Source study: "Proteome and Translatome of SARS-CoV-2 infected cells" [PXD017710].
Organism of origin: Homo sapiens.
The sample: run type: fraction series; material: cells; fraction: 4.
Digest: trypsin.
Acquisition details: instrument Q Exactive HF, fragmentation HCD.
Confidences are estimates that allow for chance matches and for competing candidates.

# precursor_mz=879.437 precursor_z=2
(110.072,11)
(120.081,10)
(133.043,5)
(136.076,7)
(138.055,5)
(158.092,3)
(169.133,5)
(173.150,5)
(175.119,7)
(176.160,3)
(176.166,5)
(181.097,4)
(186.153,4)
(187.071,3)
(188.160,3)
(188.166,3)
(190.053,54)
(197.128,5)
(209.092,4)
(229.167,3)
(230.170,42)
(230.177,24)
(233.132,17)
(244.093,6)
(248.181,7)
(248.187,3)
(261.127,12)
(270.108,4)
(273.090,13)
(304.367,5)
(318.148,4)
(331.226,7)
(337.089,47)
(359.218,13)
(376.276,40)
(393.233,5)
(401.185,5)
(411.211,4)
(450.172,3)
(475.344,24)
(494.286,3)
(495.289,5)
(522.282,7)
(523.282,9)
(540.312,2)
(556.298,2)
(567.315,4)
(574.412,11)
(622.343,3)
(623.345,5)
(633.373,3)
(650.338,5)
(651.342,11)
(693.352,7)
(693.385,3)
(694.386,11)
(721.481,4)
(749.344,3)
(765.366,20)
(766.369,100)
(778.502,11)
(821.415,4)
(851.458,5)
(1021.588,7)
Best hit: [Acetyl]-M[Oxidation]M[Oxidation]LGTEGGEGFVVK[TMT6plex]
Chance of being right: 0.99
Alternative assignments: none
Bonds covered: 9 of 13; Stretches of unproven order: G4-E6, G7-E9
Matched peaks:
376.276  y1
475.344  y2
574.412  y3
721.481  y4
778.502  y5
1021.588  y8
190.053  b1
337.089  b2
450.172  b3
273.090  b2-CH4SO
244.093  int(EGG)
318.148  int(M[Oxidation]LG)
120.081  immonium F
230.170  intact tag